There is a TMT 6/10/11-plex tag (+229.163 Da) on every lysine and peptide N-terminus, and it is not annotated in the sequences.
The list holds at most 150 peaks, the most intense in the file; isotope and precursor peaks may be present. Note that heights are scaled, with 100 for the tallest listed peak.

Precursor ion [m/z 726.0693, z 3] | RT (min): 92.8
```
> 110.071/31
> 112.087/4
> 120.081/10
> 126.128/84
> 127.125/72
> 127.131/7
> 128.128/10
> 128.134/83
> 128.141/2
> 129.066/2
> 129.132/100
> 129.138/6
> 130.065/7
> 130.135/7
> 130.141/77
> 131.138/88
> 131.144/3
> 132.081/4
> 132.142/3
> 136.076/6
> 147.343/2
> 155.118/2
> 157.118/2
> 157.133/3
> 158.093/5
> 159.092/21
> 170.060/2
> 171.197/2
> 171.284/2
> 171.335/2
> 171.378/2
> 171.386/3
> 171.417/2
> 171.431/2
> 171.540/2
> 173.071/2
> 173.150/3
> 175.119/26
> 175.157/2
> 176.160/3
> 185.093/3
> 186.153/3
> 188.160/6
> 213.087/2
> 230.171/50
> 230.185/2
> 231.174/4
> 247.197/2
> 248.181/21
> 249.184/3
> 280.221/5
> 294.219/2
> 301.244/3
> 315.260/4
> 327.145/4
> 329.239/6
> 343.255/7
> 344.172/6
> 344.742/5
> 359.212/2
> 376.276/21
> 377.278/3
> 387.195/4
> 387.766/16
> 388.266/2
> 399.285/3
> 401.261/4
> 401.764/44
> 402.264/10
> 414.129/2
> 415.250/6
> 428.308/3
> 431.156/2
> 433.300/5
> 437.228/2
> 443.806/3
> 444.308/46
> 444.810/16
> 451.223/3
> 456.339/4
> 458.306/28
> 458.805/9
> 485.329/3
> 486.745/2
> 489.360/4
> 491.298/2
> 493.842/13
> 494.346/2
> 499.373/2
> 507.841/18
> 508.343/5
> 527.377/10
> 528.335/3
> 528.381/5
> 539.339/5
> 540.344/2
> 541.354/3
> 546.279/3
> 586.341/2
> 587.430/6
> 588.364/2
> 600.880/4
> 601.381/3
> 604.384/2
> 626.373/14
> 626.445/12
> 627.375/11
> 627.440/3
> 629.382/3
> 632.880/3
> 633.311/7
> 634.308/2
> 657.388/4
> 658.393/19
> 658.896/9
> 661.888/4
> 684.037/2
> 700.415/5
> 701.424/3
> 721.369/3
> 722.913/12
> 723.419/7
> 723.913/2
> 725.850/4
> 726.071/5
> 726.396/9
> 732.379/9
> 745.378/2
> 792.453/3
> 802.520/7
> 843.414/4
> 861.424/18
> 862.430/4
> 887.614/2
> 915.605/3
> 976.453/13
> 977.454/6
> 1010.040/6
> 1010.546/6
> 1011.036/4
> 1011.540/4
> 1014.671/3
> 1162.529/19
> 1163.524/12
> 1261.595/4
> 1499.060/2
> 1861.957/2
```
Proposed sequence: KTNLVWDEVSGQWR
Probability correct: 99%
Molecular formula: C93[13C]8H156N24[15N]2O27; Precursor error: +0.8 ppm; Explained intensity: 66%; Bond coverage: 11 of 13; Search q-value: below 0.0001; Measured neutral mass: 2175.186 Da
Fragment assignments: 112.087 [R-NH3 immonium], 126.128 [tag reporter], 127.125 [tag reporter], 127.131 [tag reporter], 128.128 [tag reporter], 128.134 [tag reporter], 128.141 [tag reporter], 129.132 [tag reporter], 129.138 [tag reporter], 130.135 [tag reporter], 130.141 [tag reporter], 131.138 [tag reporter], 131.144 [tag reporter], 132.142 [tag reporter iso1], 158.093 [y1-NH3], 159.092 [W immonium], 175.119 [y1], 230.171 [cleaved tag], 231.174 [cleaved tag iso1], 294.219 [b1^2], 344.172 [y2-NH3], 344.742 [b2^2], 401.764 [b3^2], 402.264 [b3^2 iso1], 431.156 [int. WDE], 458.306 [b4^2], 458.805 [b4^2 iso1], 507.841 [b5^2], 508.343 [b5^2 iso1], 546.279 [y4], 587.430 [b1], 600.880 [b6^2], 601.381 [b6^2 iso1], 633.311 [y5], 658.393 [b7^2], 658.896 [b7^2 iso1], 722.913 [b8^2], 723.419 [b8^2 iso1], 726.071 [precursor^3], 732.379 [y6], 802.520 [b3], 843.414 [y7-H2O], 861.424 [y7], 862.430 [y7 iso1], 887.614 [a4], 915.605 [b4], 976.453 [y8], 977.454 [y8 iso1], 1014.671 [b5], 1162.529 [y9], 1163.524 [y9 iso1], 1261.595 [y10]

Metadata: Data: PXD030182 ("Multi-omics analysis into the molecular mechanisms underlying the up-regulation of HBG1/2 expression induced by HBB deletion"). Source species: Homo sapiens. Recorded for this sample: strain: HUDEP2; material: cells; mixed conditions: wild type and HBB knockout. For digestion, trypsin was used. Spectra were recorded on LTQ Orbitrap using HCD fragmentation.